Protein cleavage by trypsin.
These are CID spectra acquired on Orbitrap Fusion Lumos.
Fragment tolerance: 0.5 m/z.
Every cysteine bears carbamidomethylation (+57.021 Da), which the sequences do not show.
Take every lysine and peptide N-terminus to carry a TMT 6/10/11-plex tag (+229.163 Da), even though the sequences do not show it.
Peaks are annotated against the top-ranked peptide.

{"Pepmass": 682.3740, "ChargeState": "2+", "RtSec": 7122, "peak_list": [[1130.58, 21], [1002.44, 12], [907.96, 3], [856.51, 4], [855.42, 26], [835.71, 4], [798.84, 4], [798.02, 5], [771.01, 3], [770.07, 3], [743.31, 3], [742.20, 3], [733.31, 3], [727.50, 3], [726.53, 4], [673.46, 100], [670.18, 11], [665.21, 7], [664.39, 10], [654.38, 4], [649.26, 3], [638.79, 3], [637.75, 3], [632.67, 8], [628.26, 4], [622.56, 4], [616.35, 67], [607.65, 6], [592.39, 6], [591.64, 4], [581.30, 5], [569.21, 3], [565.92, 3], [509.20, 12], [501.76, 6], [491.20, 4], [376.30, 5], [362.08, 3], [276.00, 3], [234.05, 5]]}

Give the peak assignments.
y2 +TN = 234.05, y3 +Q = 362.08, y4 +F = 509.20, b4 = 628.26, b5 +N = 742.20, b6 +I = 855.42, b7 +F = 1002.44, b8 +Q = 1130.58, y4-H2O = 491.20, prec-H2O^2+ = 673.46, b6 iso1 = 856.51

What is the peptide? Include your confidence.
ALDVNIFQTN
Conf.: 99%

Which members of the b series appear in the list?
b4, b5, b6, b7 and b8.

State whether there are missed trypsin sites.
No site was missed.